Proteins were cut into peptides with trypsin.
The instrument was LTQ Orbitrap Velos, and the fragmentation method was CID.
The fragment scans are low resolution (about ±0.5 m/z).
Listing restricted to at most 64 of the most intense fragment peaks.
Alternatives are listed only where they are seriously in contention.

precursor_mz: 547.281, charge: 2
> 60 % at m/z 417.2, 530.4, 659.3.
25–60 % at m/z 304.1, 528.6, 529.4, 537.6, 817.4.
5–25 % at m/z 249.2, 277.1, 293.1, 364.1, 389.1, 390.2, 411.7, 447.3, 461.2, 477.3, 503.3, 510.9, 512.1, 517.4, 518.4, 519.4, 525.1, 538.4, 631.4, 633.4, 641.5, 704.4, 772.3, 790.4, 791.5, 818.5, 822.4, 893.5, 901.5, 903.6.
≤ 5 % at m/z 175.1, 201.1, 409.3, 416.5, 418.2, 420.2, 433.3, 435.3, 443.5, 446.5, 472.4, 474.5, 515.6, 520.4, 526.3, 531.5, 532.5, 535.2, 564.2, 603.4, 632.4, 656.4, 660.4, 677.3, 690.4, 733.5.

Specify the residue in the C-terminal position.
Residue: arginine (R).

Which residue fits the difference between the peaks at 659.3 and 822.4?
The gap is 163.1, which matches tyrosine (Y), residue mass 163.1.

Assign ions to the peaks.
175.1 (y1); 304.1 (y2); 417.2 (y3); 530.4 (y4); 659.3 (y5); 822.4 (y6); 411.7 (y6²⁺); 893.5 (y7); 447.3 (y7²⁺); 201.1 (b2); 435.3 (b4); 564.2 (b5); 677.3 (b6); 790.4 (b7); 772.3 (b7-H2O); 901.5 (b8-H2O); 418.2 (y3 isotope); 531.5 (y4 isotope); 660.4 (y5 isotope)

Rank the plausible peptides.
EAAYEIIER, 0.99

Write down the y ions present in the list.
y1, y2, y3, y4, y5, y6 and y7.

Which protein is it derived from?
L-lactate dehydrogenase (JK351_05490, A0A8T5CVU0), residues 224 to 232; it is shared, with other genes numbering 1.

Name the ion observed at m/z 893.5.
m/z 893.5 is due to y7, that is, the last 7 residues (AYEIIER), charge 1+.

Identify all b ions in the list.
b2, b4, b5, b6 and b7.